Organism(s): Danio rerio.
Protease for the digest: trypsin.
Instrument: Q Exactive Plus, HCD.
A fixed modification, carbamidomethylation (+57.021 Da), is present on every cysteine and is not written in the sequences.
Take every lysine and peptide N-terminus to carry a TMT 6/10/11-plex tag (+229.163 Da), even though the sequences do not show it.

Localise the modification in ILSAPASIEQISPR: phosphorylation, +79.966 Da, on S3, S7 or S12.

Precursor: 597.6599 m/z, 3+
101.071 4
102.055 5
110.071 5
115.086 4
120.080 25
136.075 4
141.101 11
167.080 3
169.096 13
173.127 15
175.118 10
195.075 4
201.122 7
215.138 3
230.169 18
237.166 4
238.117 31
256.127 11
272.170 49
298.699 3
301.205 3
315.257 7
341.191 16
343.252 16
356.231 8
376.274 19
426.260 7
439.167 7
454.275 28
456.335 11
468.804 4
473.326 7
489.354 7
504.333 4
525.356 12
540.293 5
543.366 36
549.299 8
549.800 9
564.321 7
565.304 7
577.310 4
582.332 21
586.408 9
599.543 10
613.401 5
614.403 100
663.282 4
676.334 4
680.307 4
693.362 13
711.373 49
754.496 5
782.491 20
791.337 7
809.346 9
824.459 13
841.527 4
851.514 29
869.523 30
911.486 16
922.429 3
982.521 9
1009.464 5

The answer is S12, corresponding to ILSAPASIEQIS(ph)PR. Placement on S12 fits y3+ at 439.167, y6+ at 809.346 and b7+ at 869.523; placement on S7 does not. The assignment to S12 agrees with b3+ at 543.366, b4+ at 614.403 and b7+ at 869.523, while the assignment to S3 does not.

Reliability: high
Ion assignments:
ion	m/z
imm Q	101.071
imm E	102.055
int AP-CO	141.101
int AP	169.096
int LS-CO	173.127
y1+	175.118
int LS	201.122
cleaved tag	230.169
int SAP-H2O	238.117
int SAP	256.127
y2+	272.170
a1+	315.257
y3-H3PO4+	341.191
b1+	343.252
y3+	439.167
y4-H3PO4+	454.275
b2+	456.335
b3-H2O+	525.356
y10-H3PO4++	540.293
b3+	543.366
y5-H3PO4+	582.332
a4+	586.408
b4+	614.403
y5-NH3+	663.282
y5+	680.307
y6-H3PO4+	711.373
a6+	754.496
b6+	782.491
y6-H2O+	791.337
y6+	809.346
y7-H3PO4+	824.459
a7+	841.527
b7-H2O+	851.514
b7+	869.523
y8-H3PO4+	911.486
y7+	922.429
y9-H3PO4+	982.521
y8+	1009.464